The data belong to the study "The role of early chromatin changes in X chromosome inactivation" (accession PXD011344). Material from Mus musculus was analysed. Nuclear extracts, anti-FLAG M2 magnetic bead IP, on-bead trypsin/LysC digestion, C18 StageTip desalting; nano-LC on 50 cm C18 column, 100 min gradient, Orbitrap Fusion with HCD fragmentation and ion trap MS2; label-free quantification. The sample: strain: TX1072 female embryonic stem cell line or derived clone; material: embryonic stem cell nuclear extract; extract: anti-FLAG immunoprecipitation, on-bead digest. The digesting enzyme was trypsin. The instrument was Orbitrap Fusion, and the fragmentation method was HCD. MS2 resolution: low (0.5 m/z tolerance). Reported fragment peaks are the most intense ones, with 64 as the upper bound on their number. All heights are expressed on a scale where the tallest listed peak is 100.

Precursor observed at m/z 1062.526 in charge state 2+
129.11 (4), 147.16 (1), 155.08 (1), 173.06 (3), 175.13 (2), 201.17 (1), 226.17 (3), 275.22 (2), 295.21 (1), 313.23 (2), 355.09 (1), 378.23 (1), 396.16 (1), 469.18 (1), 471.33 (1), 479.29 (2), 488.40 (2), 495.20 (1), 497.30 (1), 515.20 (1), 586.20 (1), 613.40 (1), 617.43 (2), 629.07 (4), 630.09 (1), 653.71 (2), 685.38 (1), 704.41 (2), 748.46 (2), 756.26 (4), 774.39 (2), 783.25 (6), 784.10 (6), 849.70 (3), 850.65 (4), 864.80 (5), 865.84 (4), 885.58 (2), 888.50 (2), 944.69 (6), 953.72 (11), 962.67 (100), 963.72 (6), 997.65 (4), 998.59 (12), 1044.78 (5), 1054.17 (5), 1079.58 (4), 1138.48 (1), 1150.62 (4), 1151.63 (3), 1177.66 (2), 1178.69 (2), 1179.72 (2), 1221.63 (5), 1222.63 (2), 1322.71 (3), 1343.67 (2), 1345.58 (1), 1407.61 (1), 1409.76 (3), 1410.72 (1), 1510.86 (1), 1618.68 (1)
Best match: TVPGASTTSTAATETMENVKK
Reliability: 0.99
Formula: C87H150N24O35S; Calculated monoisotopic mass: 2123.0416 Da; Bonds covered: 11 of 20; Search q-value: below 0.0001; Measured neutral mass: 2123.037 Da; Order taken from the database: T1-V2, P3-T8, T13-T15, N18-V19
Fragment annotation:
962.67	y19^2
953.72	y19-18^2
1221.63	y11
129.11	y1-18
1079.58	y9
1150.62	y10
1151.63	y10 13C
1322.71	y12
1409.76	y13
173.06	a2
275.22	y2
748.46	y6
1222.63	y11 13C
617.43	y5
488.40	y4
201.17	b2
1410.72	y13 13C
147.16	y1